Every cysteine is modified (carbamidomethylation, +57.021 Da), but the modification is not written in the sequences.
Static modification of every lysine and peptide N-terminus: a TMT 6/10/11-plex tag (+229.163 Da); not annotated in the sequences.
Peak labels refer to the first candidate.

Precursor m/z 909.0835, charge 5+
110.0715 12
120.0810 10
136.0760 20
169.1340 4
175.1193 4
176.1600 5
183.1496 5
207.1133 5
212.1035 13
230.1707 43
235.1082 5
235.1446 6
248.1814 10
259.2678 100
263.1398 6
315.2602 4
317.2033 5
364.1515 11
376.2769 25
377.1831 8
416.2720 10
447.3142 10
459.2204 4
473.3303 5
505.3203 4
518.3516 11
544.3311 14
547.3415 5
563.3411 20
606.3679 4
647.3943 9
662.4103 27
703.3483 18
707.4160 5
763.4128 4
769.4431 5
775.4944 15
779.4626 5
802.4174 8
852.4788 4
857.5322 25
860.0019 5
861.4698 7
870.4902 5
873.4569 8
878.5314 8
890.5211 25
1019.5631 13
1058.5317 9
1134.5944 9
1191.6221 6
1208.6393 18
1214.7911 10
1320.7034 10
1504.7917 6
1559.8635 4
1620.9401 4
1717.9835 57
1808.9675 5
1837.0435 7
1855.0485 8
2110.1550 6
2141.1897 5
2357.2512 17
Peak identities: 110.07 (imm H); 120.08 (imm F); 136.08 (imm Y); 230.17 (cleaved tag); 364.15 (int YAE); 376.28 (y1); 447.31 (y2); 518.35 (y3); 647.39 (y4); 857.53 (y6); 861.47 (int PNYEK); 1214.79 (y7); 1620.94 (y10); 1717.98 (y11); 1837.04 (y12-H2O); 1855.05 (y12); 2141.19 (y15); 2357.25 (y17)
Top candidate: FVLDENGKVVYAEYVSEATNHPNYEKPIEAAK
Chance of being right: 90%
Chemical formula: C196[13C]16H326N44[15N]4O61; Share of listed intensity explained: 38%; Bond coverage: 11 of 31; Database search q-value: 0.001; Precursor neutral mass: 4540.381 Da

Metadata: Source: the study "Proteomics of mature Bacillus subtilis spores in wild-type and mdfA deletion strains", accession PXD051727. Sample: Bacillus subtilis PY79. Experimental condition: strain: PY79; material: mature spores; extract: high pH reversed-phase peptide fraction; fraction: 4. Proteolysis: trypsin. Spectrometer: Orbitrap Fusion.